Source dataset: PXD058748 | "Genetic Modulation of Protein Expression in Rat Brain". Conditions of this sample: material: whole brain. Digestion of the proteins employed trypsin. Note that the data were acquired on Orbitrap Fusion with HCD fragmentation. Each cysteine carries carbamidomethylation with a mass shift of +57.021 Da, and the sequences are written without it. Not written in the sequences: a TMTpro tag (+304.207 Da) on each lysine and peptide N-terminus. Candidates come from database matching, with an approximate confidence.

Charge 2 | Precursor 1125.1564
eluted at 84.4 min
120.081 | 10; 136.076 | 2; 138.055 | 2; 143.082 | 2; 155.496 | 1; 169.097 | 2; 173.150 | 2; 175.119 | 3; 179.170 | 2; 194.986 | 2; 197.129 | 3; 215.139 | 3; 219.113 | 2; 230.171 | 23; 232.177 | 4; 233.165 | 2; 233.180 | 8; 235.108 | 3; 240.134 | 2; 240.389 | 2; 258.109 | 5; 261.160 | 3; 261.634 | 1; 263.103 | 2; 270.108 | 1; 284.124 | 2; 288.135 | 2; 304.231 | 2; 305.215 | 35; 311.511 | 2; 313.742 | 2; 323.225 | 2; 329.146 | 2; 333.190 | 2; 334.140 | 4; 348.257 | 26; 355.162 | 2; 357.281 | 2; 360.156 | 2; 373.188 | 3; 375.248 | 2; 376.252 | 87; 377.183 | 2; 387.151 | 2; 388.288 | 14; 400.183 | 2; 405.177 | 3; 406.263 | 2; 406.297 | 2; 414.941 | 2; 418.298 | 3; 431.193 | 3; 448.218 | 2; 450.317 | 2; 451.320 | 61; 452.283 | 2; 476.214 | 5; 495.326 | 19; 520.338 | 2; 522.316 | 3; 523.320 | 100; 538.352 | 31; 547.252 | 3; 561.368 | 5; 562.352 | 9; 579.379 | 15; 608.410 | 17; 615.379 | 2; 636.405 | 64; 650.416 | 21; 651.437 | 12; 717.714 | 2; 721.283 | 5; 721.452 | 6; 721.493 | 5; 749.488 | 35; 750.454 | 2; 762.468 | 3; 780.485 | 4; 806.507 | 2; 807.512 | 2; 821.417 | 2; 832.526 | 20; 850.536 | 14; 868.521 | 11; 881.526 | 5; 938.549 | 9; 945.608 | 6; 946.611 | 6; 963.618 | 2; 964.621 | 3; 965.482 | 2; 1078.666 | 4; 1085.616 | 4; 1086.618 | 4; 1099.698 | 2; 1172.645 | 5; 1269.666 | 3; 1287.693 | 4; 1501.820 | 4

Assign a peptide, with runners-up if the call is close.
AFIITINSFGTELSK (99%)

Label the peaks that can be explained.
ion	m/z
b2+	523.320
b1+	376.252
b3+	636.405
y1+	451.320
whole tag	305.215
b4+	749.488
y2+	538.352
a1+	348.257
b5-H2O+	832.526
a2+	495.326
a3+	608.410
b5+	850.536
y3+	651.437
imm(F)	120.081
y6+	938.549
b6-H2O+ 13C	946.611
b6-H2O+	945.608
y8+	1172.645
y5+	881.526
a4+	721.493
y7+ 13C	1086.618
y7+	1085.616
y4+	780.485
int. IT	215.139
y4-H2O+	762.468
int. IT-H2O	197.129
int. FI	261.160
y9-NH3+	1269.666
int. SF	235.108
b6+	963.618
y2-H2O+	520.338
int. FI-CO	233.165

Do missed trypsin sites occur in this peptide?
None.

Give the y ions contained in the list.
y1, y2, y3, y4, y5, y6, y7 and y8.

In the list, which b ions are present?
b1, b2, b3, b4, b5 and b6.

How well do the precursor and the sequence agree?
The calculated value is m/z 1125.1555, and the resulting error is +0.8 ppm.